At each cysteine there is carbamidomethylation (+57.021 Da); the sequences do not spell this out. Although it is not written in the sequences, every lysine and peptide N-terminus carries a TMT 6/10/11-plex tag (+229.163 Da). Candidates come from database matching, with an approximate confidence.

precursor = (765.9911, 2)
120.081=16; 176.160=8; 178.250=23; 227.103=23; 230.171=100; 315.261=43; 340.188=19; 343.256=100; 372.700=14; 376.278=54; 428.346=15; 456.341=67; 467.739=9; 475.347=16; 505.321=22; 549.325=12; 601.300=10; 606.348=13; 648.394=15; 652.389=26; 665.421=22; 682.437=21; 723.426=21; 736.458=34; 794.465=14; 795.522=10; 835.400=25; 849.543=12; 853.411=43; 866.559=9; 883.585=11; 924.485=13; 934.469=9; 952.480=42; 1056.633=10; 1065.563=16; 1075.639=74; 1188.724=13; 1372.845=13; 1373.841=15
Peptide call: LLPEIAW[+3.9949]VK (prob. 90%)
PTMs: oxidation to kynurenine on W7 | Elemental formula: C68[13C]8H125N13[15N]2O17 | Monoisotopic mass: 1529.9587 Da | Intensity explained: 65% | Cleavages seen: 7 of 8 | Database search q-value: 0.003 | Organism: Desulfitobacterium hafniense | Neutral mass: 1529.968 Da | Residues the ladder does not order: P3-E4
Labelled peaks:
343.256,b1
230.171,cleaved tag
1075.639,y7
456.341,b2
376.278,y1
315.261,a1
736.458,y4
227.103,PE internal
665.421,y3
682.437,b4
340.188,LPE internal
475.347,y2
428.346,a2
648.394,y3-NH3
1188.724,y8
849.543,y5
795.522,b5
601.300,PEIAW[+3.9949] internal
1056.633,b7
866.559,b6

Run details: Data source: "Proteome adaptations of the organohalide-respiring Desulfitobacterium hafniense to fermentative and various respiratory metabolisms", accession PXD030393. The origin of the sample is Desulfitobacterium hafniense DCB-2. Recorded for this sample: strain: DCB-2; material: cells; extract: OFF-Gel peptide fraction; fraction: 07. Peptides were produced with trypsin as the protease. The mass spectrometer used was Orbitrap Fusion Lumos, with HCD as the fragmentation method.